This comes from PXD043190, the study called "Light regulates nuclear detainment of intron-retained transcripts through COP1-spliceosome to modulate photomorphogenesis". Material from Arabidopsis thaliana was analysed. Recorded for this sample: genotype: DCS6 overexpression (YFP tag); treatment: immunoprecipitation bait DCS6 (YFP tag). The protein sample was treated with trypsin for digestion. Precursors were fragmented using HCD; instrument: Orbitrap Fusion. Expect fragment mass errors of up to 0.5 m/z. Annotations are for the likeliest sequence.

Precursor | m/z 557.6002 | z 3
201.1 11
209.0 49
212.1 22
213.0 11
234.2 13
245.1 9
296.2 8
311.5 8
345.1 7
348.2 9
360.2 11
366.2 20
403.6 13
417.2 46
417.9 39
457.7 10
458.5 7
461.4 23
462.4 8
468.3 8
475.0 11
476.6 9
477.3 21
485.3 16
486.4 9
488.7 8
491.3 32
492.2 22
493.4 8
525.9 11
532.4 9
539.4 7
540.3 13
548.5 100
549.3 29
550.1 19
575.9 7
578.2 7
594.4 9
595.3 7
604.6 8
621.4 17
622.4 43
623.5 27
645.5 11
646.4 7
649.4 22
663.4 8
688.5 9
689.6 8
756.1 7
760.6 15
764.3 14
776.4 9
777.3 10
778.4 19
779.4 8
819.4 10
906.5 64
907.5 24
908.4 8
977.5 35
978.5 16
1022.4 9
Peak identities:
y2	234.2
y4	461.4
y5	548.5
y6	649.4
y7	764.3
b3	366.2
b6	663.4
b7	778.4
b9	1022.4
y3-NH3	345.1
b3-H2O	348.2
b5-H2O	532.4
b6-H2O	645.5
a2	201.1
y4 iso1	462.4
y5 iso1	549.3
b7 iso1	779.4
Best candidate: EVHPSLDEDTSVQSK
Match confidence: 99%
Formula: C69H111N19O29
Error: -0.4 ppm
Backbone bonds with an ion: 8 of 14
Measured neutral mass: 1669.779 Da
Peptide ends: one end was not made by the enzyme